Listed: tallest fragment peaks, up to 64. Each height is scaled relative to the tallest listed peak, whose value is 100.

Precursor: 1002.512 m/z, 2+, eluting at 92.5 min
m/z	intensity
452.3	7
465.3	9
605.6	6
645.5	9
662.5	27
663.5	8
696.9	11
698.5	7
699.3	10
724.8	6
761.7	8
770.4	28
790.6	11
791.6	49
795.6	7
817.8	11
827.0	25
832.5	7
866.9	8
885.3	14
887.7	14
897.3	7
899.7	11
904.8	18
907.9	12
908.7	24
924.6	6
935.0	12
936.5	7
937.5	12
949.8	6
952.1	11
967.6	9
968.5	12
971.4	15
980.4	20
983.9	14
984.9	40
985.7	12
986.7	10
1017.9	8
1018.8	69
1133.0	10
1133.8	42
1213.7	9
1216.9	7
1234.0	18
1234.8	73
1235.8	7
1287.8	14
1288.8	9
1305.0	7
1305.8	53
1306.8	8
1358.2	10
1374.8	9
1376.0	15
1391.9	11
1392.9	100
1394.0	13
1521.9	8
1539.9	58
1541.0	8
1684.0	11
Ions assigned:
y12+	1392.9
y10+	1234.8
y8+	1018.8
y13+	1539.9
y11+	1305.8
y6+	791.6
y9+	1133.8
b7+	770.4
y5+	662.5
y14++	827.0
y15++	908.7
y7+	904.8
y11-H2O+	1287.8
y7-NH3+	887.7
y12+ iso1	1394.0
b9-H2O+	968.5
y12++	696.9
b15+	1684.0
y15-H2O++	899.7
y16++	952.1
b6+	699.3
b11+	1213.7
y5-NH3+	645.5
y12-H2O+	1374.8
b4+	465.3
y11-H2O+ iso1	1288.8
y13-H2O+	1521.9
y5+ iso1	663.5
y13-H2O++	761.7
y11+ iso1	1306.8
y13+ iso1	1541.0
y10+ iso1	1235.8
y10-H2O+	1216.9
Matches:
- TSYLFSATDNIENNIK[+8.0142]R[+10.0083] (0.99)
Chemical formula: C74[13C]12H136N18[15N]6O30
Calculated mass: 2003.0079 Da
Cleavages seen: 13 of 16
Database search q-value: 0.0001
From protein: Peptidase M16 family protein (NWMN_1188, A0A0H3K8A8)
Residues: 101-117
Protein's organism: Staphylococcus aureus
Measured neutral mass: 2003.009 Da
Stretches of unproven order: N13-I15, K16-R17

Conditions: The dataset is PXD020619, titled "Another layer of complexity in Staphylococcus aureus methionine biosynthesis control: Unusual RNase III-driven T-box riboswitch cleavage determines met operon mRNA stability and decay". Species: Staphylococcus aureus subsp. aureus str. Newman. Proteins were cut into peptides with trypsin. The spectra were recorded with CID fragmentation. Expect fragment mass errors of up to 0.5 m/z.